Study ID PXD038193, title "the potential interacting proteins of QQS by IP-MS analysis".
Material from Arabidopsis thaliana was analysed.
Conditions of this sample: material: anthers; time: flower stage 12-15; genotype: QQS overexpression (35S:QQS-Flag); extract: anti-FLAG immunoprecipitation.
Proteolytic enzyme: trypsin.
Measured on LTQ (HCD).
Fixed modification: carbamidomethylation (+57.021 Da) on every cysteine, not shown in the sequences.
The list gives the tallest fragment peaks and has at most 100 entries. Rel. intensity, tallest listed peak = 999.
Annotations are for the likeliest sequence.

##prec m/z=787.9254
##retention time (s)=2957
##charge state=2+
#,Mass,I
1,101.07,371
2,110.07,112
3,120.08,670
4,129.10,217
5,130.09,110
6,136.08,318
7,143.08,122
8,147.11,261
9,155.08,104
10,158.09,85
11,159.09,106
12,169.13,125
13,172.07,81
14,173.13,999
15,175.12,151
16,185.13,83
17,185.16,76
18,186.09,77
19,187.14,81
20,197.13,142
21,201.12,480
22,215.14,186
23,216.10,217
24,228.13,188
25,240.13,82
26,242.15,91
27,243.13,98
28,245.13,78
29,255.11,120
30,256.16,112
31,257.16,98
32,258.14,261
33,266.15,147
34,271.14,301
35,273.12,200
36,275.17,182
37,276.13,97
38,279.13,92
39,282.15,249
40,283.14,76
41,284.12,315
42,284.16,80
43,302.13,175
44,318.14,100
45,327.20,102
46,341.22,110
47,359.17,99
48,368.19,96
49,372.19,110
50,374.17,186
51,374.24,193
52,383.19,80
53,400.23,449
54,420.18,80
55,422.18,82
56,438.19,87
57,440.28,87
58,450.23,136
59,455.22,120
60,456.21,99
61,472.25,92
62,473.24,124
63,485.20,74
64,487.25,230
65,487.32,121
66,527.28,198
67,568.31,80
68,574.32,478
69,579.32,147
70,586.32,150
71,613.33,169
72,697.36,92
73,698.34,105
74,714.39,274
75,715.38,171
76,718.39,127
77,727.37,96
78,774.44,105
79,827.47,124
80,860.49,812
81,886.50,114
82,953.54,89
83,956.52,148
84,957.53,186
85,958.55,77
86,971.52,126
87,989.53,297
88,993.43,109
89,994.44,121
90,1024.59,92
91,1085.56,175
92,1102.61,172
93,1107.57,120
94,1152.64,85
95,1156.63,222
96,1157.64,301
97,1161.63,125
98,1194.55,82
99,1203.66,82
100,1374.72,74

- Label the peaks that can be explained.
  147.11 → y1
275.17 → y2
374.24 → y3
487.32 → y4
860.49 → y7
989.53 → y8
1102.61 → y9
1203.66 → y10
1374.72 → y12
201.12 → b2
258.14 → b3
372.19 → b4
473.24 → b5
586.32 → b6
129.10 → y1-18
130.09 → y1-17
257.16 → y2-18
971.52 → y8-18
240.13 → b3-18
455.22 → b5-18
456.21 → b5-17
568.31 → b6-18
698.34 → b7-17
173.13 → a2
255.11 → internal GNT-18
273.12 → internal GNT
341.22 → internal LVQ
374.17 → internal EPF
487.25 → internal LEPF
101.07 → imm Q
120.08 → imm F

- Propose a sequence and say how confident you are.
  #1 SLGNTLEPFELVQK (secure)